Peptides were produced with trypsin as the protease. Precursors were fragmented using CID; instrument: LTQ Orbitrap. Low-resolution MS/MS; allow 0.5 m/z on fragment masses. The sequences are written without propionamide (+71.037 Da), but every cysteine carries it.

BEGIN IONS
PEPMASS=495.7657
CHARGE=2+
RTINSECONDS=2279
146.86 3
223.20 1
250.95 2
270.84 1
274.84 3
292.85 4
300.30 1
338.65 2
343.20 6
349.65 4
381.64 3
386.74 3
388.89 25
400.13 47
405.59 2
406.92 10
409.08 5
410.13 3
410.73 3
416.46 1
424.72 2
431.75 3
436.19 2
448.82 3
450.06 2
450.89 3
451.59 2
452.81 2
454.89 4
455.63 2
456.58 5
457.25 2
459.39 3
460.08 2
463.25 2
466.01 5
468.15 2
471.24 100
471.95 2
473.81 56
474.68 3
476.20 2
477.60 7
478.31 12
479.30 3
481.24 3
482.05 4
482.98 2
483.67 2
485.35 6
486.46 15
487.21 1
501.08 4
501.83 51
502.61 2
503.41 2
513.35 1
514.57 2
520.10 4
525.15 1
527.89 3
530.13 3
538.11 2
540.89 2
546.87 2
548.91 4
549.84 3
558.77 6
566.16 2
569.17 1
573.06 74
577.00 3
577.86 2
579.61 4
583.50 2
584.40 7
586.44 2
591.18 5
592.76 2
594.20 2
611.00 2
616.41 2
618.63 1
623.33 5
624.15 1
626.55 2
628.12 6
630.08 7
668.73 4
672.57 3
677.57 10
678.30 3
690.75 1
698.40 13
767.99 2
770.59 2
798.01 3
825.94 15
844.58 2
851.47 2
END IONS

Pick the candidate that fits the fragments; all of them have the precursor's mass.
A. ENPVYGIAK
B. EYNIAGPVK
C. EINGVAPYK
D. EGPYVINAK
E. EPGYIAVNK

B, that is, EYNIAGPVK.

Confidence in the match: 99%
Peak annotations:
343.20 y(3)
400.13 y(4)
406.92 b(3)
471.24 y(5)
486.46 prec-H2O^2
520.10 b(4)
584.40 y(6)
591.18 b(5)
698.40 y(7)